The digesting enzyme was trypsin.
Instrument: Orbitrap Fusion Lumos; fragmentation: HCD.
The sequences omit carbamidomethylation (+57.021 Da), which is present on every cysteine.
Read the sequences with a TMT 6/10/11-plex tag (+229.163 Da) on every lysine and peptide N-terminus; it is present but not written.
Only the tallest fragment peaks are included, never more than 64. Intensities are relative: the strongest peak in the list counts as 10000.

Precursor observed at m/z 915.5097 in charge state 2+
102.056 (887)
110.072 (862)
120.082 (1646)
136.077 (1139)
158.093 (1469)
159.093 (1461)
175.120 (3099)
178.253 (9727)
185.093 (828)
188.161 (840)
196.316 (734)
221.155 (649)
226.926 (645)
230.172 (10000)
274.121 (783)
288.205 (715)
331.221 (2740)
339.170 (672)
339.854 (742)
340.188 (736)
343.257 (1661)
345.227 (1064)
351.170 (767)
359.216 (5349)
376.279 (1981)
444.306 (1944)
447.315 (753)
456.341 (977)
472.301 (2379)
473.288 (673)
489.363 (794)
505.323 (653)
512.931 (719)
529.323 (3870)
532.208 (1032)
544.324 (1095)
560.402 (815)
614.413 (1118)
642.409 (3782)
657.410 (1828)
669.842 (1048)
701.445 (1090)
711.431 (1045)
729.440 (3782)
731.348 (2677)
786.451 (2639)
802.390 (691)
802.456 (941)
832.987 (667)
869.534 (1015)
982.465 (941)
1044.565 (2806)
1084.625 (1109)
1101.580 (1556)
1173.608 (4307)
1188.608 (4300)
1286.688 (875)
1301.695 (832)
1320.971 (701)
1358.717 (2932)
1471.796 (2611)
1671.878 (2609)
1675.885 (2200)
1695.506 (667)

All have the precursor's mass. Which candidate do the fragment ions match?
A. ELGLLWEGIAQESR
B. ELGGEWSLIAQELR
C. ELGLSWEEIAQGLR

Option C: ELGLSWEEIAQGLR. For the b and y ions, the match counts are 9 for A, 10 for B and 20 for C.

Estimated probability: 99%
Fragment ions:
102.06: imm(E)
158.09: y1-NH3+
159.09: imm(W)
175.12: y1+
230.17: cleaved tag
274.12: int SW
288.21: y2+
331.22: a1+
345.23: y3+
359.22: b1+
444.31: a2+
472.30: b2+
473.29: y4+
529.32: b3+
532.21: int SWEE
544.32: y5+
614.41: a4+
642.41: b4+
657.41: y6+
701.45: a5+
711.43: b5-H2O+
729.44: b5+
786.45: y7+
1044.57: b7+
1101.58: y9+
1173.61: b8+
1188.61: y10+
1286.69: b9+
1301.70: y11+
1358.72: y12+
1471.80: y13+